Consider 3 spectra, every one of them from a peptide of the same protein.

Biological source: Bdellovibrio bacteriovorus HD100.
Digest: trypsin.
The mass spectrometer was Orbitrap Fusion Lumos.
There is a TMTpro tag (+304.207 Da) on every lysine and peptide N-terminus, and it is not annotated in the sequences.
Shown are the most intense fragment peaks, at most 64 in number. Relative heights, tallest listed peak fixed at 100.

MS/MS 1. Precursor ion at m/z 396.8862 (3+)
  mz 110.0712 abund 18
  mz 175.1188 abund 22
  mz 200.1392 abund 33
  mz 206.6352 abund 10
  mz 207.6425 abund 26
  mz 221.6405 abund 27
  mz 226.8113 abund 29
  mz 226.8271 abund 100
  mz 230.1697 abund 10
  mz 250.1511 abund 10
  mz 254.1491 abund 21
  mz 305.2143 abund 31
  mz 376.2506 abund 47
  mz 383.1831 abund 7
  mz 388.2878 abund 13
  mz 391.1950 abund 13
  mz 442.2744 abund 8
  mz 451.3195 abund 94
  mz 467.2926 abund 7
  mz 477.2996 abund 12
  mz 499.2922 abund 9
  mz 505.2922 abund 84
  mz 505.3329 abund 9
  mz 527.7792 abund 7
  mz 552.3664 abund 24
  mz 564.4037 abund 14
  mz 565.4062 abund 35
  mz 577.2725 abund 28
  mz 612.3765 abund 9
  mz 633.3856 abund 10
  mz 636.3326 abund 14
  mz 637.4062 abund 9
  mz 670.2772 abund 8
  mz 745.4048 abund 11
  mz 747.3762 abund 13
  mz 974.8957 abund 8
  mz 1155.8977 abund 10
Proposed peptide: HGIWSER
ID confidence: 98%
Runners-up: none
Identified fragments:
  305.2143 cleaved tag
  577.2725 y4
  221.6405 b1 2+
  175.1188 y1
  110.0712 immonium H
  747.3762 y6
  391.1950 y3
  250.1511 b2 2+
  612.3765 b3
  499.2922 b2
  442.2744 b1

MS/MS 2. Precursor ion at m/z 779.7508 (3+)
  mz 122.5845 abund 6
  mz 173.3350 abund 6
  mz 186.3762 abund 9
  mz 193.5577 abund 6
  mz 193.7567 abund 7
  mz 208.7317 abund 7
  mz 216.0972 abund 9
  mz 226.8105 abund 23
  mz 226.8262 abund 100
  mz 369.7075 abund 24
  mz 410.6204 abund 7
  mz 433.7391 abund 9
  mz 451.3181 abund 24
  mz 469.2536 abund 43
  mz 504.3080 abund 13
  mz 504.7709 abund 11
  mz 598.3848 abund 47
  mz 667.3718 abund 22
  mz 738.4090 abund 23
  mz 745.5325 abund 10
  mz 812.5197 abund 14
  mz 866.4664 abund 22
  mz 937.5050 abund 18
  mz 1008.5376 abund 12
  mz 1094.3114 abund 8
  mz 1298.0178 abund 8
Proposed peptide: AQYAQAADEAMATLFK
ID confidence: 99%
Runners-up: none
Identified fragments:
  598.3848 y2
  451.3181 y1
  738.4090 b4
  866.4664 b5
  667.3718 b3
  937.5050 b6
  812.5197 y4
  504.3080 b2
  1008.5376 b7

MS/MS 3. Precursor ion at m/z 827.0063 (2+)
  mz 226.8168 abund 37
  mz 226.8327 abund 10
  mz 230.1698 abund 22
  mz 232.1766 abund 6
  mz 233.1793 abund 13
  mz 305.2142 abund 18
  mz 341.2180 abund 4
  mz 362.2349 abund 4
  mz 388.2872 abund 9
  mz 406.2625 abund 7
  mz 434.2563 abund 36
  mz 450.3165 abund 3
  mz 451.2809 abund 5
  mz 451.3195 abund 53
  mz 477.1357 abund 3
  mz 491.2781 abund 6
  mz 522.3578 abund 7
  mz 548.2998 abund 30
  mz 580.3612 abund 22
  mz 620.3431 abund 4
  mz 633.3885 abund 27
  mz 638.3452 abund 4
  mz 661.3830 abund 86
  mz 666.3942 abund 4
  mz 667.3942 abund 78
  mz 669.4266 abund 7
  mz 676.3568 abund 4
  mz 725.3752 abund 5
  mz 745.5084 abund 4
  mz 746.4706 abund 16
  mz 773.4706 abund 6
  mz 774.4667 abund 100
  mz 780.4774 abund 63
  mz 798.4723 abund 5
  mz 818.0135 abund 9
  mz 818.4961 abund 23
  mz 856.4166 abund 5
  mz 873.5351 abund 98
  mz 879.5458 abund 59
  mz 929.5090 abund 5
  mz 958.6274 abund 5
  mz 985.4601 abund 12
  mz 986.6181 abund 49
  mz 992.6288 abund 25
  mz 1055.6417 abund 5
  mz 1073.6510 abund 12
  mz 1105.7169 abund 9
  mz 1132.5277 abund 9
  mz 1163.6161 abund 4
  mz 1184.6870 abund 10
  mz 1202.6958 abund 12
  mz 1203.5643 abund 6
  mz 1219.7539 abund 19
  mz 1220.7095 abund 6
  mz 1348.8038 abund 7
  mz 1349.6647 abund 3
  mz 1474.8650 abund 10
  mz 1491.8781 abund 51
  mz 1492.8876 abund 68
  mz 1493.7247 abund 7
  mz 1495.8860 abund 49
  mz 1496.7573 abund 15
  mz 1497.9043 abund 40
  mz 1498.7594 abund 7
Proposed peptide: ENLIVLSEK
ID confidence: 99%
Runners-up: none
Identified fragments:
  774.4667 b4
  873.5351 b5
  661.3830 b3
  667.3942 y3
  780.4774 y4
  879.5458 y5
  451.3195 y1
  986.6181 b6
  434.2563 b1
  548.2998 b2
  633.3885 a3
  992.6288 y6
  818.4961 precursor-NH3 2+
  580.3612 y2
  1219.7539 y8
  305.2142 cleaved tag
  746.4706 a4
  1202.6958 b8
  1073.6510 b7
  1184.6870 b8-H2O
  1105.7169 y7
  406.2625 a1
  1055.6417 b7-H2O
  958.6274 a6
  341.2180 internal NLI
Likely co-fragmented peptide: GEFSMEFAK (2+, m/z 827.44): b2 491.2781, y2 522.3578, b3 638.3452, y3 669.4266, b4 725.3752, y4 798.4723, b5 856.4166, y5 929.5090, b6 985.4601, b7 1132.5277, b8 1203.5643

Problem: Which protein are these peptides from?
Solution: Mannose-6-phosphate isomerase (manA, Q6MJ64).

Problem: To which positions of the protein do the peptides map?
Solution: ENLIVLSEK (257-265), HGIWSER (266-272), AQYAQAADEAMATLFK (314-329).

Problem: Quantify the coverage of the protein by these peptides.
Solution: 32 of 376 amino acid residues (9%).